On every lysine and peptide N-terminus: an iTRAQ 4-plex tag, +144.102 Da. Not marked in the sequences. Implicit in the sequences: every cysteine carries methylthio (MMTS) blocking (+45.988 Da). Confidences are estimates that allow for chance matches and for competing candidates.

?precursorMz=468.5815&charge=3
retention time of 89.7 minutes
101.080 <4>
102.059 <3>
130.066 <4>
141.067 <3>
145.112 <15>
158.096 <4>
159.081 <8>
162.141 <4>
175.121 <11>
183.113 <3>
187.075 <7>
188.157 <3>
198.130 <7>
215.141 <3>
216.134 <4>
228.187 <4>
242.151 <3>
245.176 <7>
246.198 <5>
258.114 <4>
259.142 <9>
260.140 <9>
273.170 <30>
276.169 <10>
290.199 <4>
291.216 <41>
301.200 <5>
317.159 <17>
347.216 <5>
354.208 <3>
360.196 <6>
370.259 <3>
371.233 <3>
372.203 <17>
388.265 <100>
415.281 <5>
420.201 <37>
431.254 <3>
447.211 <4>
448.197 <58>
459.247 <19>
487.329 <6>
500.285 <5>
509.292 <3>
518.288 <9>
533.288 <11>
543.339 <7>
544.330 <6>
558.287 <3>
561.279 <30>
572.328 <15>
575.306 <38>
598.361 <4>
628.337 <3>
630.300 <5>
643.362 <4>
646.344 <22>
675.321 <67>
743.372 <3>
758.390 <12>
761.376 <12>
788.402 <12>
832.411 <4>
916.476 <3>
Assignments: 175.121 [y1 +R], 276.169 [y2 +T], 518.288 [y4 +EL], 575.306 [y5 +G], 646.344 [y6 +A], 761.376 [y7 +D], 832.411 [y8 +A], 273.170 [b1 +Q], 459.247 [b2 +W], 572.328 [b3 +L], 643.362 [b4 +A], 758.390 [b5 +D], 259.142 [y2-NH3], 371.233 [y3-H2O], 500.285 [y4-H2O], 558.287 [y5-NH3], 628.337 [y6-H2O], 743.372 [y7-H2O], 245.176 [a1], 431.254 [a2], 544.330 [a3]
Proposed peptides:
1. QWLADAGELTR [99%]
Mods: only the fixed ones; Elemental formula: C59[13C]3H98N17[15N]O19; Calculated monoisotopic mass: 1402.7327 Da; Source protein: Probable inorganic carbon transporter subunit DabA (dabA, B5ERS0); Location: 610-620; Order not fixed by the main ion series: E8-L9

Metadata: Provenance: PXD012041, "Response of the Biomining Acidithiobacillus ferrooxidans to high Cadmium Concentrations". The sample originates from Acidithiobacillus ferrooxidans ATCC 53993. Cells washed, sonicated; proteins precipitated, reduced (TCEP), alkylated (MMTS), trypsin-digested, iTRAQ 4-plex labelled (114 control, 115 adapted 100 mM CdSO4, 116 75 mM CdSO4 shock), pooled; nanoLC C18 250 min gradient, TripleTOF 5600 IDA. Conditions of this sample: strain: ATCC 53993; material: cells; itraq mix: control (114), adapted to 100 mM CdSO4 (115), 60 min shock in 75 mM CdSO4 (116). Proteins were cut into peptides with trypsin. The data come from TripleTOF 5600.